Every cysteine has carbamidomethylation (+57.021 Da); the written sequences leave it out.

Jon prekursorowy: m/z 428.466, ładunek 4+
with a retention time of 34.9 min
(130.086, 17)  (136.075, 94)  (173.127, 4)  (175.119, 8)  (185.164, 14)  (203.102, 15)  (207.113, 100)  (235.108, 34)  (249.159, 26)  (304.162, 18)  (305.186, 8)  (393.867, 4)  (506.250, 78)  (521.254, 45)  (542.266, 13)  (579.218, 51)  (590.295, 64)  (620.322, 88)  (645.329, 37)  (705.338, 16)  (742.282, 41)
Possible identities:
  TTVTEPAPTRDHTER	99%
Formula: C70H115N23O27 | Bonds covered: 7 of 14 | Protein match: 3-phosphoshikimate 1-carboxyvinyltransferase (aroA, Q88M05) | Protein positions: 496-510 | Neutral mass: 1709.835 Da
Fragment assignments: y1 = 175.119 | y2 = 304.162 | y4 = 542.266 | y8²⁺ = 506.250 | y10²⁺ = 590.295 | y10³⁺ = 393.867 | y12²⁺ = 705.338 | b2 = 203.102

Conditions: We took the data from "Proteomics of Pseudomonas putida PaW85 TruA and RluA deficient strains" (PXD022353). Species: Pseudomonas putida KT2440. The sample: strain: PaW85 (KT2440 isogenic); material: whole cells; genotype: wild type; medium: M9 glucose + casamino acids; time: mid-log phase. Proteins were cut into peptides with trypsin. Instrument | LTQ Orbitrap XL.